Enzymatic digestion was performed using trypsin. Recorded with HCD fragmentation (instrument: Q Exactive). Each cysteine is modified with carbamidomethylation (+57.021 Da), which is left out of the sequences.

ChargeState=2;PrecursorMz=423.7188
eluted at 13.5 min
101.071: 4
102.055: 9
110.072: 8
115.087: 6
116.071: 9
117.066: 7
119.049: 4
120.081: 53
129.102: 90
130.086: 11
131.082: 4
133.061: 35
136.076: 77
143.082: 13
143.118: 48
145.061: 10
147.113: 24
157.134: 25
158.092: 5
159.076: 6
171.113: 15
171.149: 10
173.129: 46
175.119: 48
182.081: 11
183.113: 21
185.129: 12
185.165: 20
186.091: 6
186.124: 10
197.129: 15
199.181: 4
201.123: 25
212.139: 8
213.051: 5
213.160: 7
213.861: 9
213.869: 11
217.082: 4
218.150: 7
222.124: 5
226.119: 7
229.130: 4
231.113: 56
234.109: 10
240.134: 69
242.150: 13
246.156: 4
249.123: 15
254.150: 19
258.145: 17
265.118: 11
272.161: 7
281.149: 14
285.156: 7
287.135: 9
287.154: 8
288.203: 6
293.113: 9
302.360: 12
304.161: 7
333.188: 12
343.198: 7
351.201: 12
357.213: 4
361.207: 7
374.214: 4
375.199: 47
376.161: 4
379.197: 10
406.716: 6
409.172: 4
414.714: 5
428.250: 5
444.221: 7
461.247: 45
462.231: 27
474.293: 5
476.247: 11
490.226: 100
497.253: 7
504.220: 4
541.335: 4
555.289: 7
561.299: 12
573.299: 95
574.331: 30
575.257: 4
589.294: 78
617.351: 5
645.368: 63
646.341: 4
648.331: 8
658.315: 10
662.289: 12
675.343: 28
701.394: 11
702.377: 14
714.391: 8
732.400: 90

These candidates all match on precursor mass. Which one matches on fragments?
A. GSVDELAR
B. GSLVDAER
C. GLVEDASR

B

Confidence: secure, 99%
Matched peaks:
mz,ion
175.119,y1
304.161,y2
375.199,y3
490.226,y4
589.294,y5
702.377,y6
145.061,b2
258.145,b3
357.213,b4
158.092,y1-NH3
287.135,y2-NH3
240.134,b3-H2O
117.066,a2
414.714,precursor-H2O++
102.055,E immonium
Looks chimeric with: ISALSQAR (2+), giving b2 201.123, y2 246.156, b3 272.161, y3 374.214, y4 461.247, y5 574.331, y6 645.368, y7 732.400